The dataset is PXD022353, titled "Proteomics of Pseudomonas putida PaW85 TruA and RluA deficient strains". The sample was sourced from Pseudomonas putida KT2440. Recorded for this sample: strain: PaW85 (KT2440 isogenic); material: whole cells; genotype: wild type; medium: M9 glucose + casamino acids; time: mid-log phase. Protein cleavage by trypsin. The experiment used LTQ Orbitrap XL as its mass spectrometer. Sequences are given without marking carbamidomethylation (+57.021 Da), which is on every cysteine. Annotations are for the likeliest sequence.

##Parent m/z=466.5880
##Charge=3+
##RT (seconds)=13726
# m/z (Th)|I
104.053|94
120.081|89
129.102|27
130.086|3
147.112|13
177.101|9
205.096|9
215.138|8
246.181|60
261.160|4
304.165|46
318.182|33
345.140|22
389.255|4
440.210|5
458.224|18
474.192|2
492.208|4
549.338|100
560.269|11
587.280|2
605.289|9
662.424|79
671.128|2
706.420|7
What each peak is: y(1) = 147.112; y(2) = 246.181; y(5) = 549.338; y(6) = 662.424; b(2) = 215.138; b(5) = 458.224; b(6) = 605.289; y(1)-H2O = 129.102; y(1)-NH3 = 130.086; b(5)-H2O = 440.210; b(6)-H2O = 587.280; internal-GF-CO = 177.101; internal-GF = 205.096; internal-GFV = 304.165; internal-LGF = 318.182; internal-TGAD = 345.140; immonium M = 104.053; immonium F = 120.081
Shortlist:
1. LTGADFMLGFVVK	99%
Monoisotopic mass: 1396.7425 Da; Precursor error: -0.2 ppm; Matched intensity: 95%; Cleavages seen: 7 of 12; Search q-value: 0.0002; Protein: Glutathione S-transferase family protein (PP_2474, Q88K19); Location: 157-169; Protein's organism: Pseudomonas putida; Order not fixed by the main ion series: L1-T2, G3-D5, G9-V11